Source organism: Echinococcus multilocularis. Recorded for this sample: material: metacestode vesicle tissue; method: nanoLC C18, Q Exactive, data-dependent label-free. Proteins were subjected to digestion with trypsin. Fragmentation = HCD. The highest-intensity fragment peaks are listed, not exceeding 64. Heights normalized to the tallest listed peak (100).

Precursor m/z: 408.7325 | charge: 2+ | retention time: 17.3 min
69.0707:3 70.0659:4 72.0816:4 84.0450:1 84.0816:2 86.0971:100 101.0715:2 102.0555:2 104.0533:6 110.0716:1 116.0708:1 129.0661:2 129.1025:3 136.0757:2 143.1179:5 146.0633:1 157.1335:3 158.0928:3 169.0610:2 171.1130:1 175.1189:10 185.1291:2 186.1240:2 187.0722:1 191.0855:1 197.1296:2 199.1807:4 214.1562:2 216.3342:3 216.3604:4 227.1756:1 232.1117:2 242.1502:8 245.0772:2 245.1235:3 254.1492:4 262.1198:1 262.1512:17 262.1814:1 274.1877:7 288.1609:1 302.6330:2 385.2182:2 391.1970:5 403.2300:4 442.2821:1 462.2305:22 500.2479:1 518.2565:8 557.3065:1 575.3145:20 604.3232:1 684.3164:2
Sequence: AGIIAESR (confident)
Modifications: none
Calculated mass: 815.4501 Da
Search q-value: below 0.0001
Organism: Echinococcus multilocularis
Measured neutral mass: 815.450 Da
Order taken from the database: A1-G2
Explained peaks: y1 = 175.1189; y2 = 262.1512; y3 = 391.1970; y4 = 462.2305; y5 = 575.3145; y5^2+ = 288.1609; b2 = 129.0661; b3 = 242.1502; y1-NH3 = 158.0928; y2-NH3 = 245.1235; y5-H2O = 557.3065; a2 = 101.0715; a3 = 214.1562; internal GI-CO = 143.1179; internal IA-CO = 157.1335; internal GI = 171.1130; internal IA = 185.1291; internal II-CO = 199.1807; internal II = 227.1756; imm E-H2O = 84.0450; imm L/I = 86.0971; imm E = 102.0555